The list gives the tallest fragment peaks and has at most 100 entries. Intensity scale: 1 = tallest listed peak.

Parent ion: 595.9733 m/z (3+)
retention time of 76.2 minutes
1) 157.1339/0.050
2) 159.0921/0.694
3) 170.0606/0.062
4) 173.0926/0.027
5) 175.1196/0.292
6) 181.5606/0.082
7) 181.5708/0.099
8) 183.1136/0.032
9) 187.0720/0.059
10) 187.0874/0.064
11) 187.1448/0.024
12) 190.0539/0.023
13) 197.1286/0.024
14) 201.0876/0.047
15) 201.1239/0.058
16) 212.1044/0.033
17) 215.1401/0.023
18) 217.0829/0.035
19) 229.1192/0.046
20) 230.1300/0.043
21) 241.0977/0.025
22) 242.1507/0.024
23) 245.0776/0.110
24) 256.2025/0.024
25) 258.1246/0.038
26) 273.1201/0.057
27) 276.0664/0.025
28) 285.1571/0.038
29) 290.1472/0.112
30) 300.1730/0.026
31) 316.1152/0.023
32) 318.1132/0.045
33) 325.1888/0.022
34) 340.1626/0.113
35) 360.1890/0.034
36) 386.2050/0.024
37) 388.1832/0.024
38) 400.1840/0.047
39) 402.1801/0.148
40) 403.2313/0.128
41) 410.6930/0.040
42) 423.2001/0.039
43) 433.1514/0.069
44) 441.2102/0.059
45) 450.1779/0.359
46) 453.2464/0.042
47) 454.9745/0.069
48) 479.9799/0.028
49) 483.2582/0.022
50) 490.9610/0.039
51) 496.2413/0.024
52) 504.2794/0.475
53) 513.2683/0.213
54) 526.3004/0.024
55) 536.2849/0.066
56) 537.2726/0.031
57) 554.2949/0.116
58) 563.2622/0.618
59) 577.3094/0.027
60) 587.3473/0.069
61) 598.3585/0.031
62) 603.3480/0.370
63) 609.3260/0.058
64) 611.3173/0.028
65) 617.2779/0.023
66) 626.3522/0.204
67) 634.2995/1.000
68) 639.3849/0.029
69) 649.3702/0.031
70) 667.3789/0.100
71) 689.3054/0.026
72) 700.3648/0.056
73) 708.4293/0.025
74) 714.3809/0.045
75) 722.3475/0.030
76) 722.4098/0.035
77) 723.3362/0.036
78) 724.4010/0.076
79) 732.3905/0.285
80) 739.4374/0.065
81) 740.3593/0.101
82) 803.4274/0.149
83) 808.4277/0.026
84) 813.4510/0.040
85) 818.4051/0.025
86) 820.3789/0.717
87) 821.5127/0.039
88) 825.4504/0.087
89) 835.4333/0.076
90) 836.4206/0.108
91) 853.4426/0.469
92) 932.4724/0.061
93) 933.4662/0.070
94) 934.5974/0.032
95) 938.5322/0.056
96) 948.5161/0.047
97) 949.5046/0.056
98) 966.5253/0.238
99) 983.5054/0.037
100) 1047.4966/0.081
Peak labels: 175.1196 is y1 +R | 290.1472 is y2 +D | 450.1779 is y3 +C[Carbamidomethyl] | 563.2622 is y4 +L | 634.2995 is y5 +A | 820.3789 is y6 +W | 410.6930 is y6 2+ | 933.4662 is y7 +I | 325.1888 is b3 +LPN | 453.2464 is b4 +Q | 554.2949 is b5 +T | 667.3789 is b6 +L | 724.4010 is b7 +G | 853.4426 is b8 +E | 966.5253 is b9 +I | 273.1201 is y2-NH3 | 433.1514 is y3-NH3 | 617.2779 is y5-NH3 | 402.1801 is y6-NH3 2+ | 536.2849 is b5-H2O | 537.2726 is b5-NH3 | 649.3702 is b6-H2O | 835.4333 is b8-H2O | 836.4206 is b8-NH3 | 948.5161 is b9-H2O | 949.5046 is b9-NH3 | 526.3004 is a5 | 639.3849 is a6 | 825.4504 is a8 | 938.5322 is a9 | 187.0720 is internal-GE | 187.1448 is internal-TL-CO | 197.1286 is internal-TL-H2O | 212.1044 is internal-PN | 215.1401 is internal-TL | 230.1300 is internal-WA-CO | 258.1246 is internal-WA | 276.0664 is internal-C[Carbamidomethyl]D | 300.1730 is internal-IW | 340.1626 is internal-PNQ | 441.2102 is internal-PNQT | 611.3173 is internal-PNQTLG | 159.0921 is immonium W
Possible peptides: {"LPNQTLGEIWALC[Carbamidomethyl]DR": "99%"}
Elemental formula: C78H124N22O24S | Precursor mass error: +5.7 ppm | Backbone bonds with an ion: 12 of 14 | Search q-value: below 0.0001 | Organism: Saccharomyces cerevisiae | Stretches of unproven order: L1-N3

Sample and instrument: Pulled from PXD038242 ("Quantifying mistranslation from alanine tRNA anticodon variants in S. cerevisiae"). Organism: Saccharomyces cerevisiae. Sample details: material: cells; medium: medium lacking leucine and uracil. Digestion enzyme: trypsin. Precursors were fragmented using HCD; instrument: Orbitrap Eclipse.